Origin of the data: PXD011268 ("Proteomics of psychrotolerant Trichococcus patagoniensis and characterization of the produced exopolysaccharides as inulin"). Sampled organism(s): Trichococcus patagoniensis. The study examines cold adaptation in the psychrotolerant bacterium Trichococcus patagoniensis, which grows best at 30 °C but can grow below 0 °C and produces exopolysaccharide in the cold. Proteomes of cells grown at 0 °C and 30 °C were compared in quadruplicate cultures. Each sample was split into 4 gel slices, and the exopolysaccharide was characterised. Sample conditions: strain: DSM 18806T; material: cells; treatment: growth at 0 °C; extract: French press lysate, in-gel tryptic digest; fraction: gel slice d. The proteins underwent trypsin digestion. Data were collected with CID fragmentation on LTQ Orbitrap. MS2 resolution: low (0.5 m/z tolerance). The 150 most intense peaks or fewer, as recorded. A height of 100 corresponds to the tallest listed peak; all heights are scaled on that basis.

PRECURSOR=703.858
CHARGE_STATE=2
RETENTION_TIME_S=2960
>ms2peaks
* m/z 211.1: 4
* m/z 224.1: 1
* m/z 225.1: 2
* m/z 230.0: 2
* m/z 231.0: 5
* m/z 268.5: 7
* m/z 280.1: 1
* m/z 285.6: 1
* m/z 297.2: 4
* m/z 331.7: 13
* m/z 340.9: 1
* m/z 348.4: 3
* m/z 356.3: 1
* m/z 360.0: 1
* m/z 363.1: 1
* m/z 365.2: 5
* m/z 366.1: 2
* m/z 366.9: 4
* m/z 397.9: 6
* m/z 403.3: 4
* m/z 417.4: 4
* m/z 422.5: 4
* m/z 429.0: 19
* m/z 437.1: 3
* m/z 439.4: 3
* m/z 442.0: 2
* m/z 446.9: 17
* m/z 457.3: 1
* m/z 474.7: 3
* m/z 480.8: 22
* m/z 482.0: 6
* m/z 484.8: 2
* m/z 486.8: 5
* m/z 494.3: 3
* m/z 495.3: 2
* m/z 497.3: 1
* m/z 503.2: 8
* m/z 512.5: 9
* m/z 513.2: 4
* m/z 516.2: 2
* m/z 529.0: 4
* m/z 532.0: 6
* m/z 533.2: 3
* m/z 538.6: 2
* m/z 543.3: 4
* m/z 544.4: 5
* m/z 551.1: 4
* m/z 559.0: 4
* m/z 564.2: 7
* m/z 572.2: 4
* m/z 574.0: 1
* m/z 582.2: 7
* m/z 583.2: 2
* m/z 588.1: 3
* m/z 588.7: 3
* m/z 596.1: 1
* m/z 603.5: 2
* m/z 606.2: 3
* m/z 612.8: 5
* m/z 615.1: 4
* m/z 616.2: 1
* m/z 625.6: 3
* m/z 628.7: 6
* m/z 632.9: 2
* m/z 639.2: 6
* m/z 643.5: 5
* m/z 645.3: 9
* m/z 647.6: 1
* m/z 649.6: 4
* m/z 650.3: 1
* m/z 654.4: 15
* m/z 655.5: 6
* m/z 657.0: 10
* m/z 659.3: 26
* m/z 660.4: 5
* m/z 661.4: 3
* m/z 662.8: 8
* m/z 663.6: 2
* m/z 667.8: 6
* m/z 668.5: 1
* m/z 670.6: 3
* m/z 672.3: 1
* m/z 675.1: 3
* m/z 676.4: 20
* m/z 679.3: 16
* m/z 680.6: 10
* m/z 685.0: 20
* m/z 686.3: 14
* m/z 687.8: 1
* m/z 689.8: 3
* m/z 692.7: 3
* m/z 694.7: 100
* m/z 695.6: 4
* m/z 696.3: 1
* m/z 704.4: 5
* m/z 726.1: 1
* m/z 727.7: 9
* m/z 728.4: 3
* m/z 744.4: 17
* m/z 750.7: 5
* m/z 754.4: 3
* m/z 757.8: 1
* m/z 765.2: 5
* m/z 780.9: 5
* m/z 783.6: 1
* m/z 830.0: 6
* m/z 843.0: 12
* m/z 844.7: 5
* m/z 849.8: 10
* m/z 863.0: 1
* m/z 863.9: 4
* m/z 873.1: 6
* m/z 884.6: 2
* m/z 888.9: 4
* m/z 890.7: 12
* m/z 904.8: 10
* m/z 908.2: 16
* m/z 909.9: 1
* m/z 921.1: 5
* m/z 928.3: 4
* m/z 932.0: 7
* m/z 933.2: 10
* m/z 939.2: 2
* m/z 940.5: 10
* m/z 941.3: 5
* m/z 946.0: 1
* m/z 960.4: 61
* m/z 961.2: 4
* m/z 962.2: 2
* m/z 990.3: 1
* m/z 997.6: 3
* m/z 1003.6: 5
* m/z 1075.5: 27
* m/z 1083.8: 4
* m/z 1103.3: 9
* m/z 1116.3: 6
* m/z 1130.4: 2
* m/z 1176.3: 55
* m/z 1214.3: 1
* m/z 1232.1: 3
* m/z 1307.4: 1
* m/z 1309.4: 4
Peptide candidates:
1) VMTDPIADFLT(+27.99)R, 0.85
Molecular formula: C62H99N15O20S | Theoretical neutral mass: 1405.6912 Da | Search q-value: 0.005 | Organism: Trichococcus patagoniensis | Measured neutral mass: 1405.701 Da | Order taken from the database: P5-I6, F9-L10, T11-R12
What each peak is: 564.2 y4; 679.3 y5; 960.4 y8; 480.8 y8^2; 1075.5 y9; 1176.3 y10; 654.4 y11^2; 231.0 b2; 331.7 b3; 446.9 b4; 657.0 b6; 843.0 b8; 1103.3 b10; 645.3 y11-18^2; 429.0 b4-18; 639.2 b6-18; 694.7 precursor-18^2